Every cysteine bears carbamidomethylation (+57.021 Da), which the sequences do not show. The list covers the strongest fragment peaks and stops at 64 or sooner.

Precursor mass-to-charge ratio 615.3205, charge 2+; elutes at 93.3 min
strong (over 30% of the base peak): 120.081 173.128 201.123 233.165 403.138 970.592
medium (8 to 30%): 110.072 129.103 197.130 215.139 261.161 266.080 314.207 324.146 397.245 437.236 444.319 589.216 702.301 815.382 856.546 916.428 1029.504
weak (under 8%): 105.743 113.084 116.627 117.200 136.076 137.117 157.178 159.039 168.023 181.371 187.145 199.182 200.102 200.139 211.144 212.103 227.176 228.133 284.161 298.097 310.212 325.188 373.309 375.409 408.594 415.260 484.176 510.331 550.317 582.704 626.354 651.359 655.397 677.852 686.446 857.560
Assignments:
- y2, 266.080
- y3, 403.138
- y4, 589.216
- y5, 702.301
- y6, 815.382
- y7, 916.428
- y8, 1029.504
- b2, 201.123
- b3, 314.207
- b4, 415.260
- b4-H2O, 397.245
- b5-H2O, 510.331
- a2, 173.128
- LT-CO internal, 187.145
- LT-H2O internal, 197.130
- LL-CO internal, 199.182
- LT internal, 215.139
- LL internal, 227.176
- HC internal, 298.097
- WH internal, 324.146
- WHC internal, 484.176
- imm. H, 110.072
Putative IDs: {"SLLTLLWHCS": "99%"}
Modified residues: only the fixed ones
Explained intensity: 57%
Cleavages seen: 7 of 9
Protein's organism: Homo sapiens
Likely co-fragmented peptide: FLNGLEILLAK (2+), giving b2 261.161, y4 444.319, y6 686.446, y8 856.546, y9 970.592

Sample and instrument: The sample was obtained from Homo sapiens. Conditions of this sample: strain: Jurkat; extract: K-GG peptide immunoprecipitation; method: SILAC triple labelling (light/medium/heavy), basic reversed-phase fractionation; fraction: basic reversed-phase fraction 4. Peptide fragmentation: HCD.